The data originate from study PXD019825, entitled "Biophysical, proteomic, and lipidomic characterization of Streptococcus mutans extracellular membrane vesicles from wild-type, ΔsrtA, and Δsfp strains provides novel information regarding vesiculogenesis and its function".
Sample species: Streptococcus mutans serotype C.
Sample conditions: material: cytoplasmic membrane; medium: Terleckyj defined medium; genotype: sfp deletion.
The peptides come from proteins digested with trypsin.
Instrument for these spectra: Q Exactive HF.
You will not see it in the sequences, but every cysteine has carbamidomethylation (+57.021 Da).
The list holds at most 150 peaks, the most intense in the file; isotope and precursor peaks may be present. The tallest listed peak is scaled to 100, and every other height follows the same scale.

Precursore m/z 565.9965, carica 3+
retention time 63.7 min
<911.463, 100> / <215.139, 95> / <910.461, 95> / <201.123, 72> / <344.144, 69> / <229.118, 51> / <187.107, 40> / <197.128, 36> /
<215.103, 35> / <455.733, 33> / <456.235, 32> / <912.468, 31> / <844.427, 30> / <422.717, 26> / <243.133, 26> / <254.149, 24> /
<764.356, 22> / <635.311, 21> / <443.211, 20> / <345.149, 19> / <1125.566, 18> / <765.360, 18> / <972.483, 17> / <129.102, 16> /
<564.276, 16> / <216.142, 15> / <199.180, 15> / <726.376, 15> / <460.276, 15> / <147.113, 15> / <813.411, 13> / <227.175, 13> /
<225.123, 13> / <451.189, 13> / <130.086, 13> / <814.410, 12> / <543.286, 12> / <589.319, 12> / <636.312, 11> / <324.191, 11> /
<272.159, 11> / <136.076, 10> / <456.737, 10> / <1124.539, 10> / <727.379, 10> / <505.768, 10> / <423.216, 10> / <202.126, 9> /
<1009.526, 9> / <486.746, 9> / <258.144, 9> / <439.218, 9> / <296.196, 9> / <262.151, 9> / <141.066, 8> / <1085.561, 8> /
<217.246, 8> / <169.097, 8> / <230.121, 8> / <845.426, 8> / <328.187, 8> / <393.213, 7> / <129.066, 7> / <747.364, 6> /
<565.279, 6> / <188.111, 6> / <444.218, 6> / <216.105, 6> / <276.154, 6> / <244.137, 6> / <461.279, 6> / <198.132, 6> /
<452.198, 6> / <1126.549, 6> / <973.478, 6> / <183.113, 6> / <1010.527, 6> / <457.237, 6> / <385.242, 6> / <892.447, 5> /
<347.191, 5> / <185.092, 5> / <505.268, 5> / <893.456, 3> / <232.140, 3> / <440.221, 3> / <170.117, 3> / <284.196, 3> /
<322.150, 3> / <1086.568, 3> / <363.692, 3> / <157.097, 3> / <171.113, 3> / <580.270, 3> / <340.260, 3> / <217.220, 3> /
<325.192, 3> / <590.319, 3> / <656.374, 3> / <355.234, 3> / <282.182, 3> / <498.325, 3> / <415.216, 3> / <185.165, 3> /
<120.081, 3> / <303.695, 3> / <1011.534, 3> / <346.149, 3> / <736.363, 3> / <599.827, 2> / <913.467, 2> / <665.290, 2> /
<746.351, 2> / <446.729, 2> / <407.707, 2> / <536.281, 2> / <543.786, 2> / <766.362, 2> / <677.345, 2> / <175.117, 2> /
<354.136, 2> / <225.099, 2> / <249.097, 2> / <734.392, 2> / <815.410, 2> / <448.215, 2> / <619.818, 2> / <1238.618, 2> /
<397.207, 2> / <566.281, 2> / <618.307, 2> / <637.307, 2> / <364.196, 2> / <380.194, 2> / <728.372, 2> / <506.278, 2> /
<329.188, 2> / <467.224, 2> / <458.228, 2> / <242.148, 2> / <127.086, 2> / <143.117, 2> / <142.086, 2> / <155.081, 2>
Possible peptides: {"GTLILILGAPGNKGESR": "90%"}
Modified residues: none; Chemical formula: C74H130N22O23; Calculated monoisotopic mass: 1694.9679 Da; Share of listed intensity explained: 13%; Backbone bonds with an ion: 11 of 16; Protein match: UDP-N-acetylmuramoyl-L-alanyl-D-glutamate--L-lysine ligase (murE, Q8DST2); Residues: 369-385; Order not shown by the fragments: G1-L3, G11-K13, G14-E15
Peak identities: 141.07 b2-H2O; 175.12 y1; 254.15 b3-H2O; 262.15 y2; 272.16 b3; 385.24 b4; 422.72 y8++; 423.22 y8++ iso1; 448.22 y4; 458.23 y9++; 486.75 y10++; 498.33 b5; 543.29 y11++; 543.79 y11++ iso1; 599.83 y12++; 656.37 y13++; 747.36 y7; 844.43 y8; 845.43 y8 iso1; 972.48 y10; 973.48 y10 iso1; 1085.56 y11; 1086.57 y11 iso1
Apparently also in the isolation window: ELVDIDVPSHELAEK [z=3] - 147.11 y1; 243.13 b2; 276.15 y2; 347.19 y3; 460.28 y4; 589.32 y5; 726.38 y6; 813.41 y7; 910.46 y8; 1009.53 y9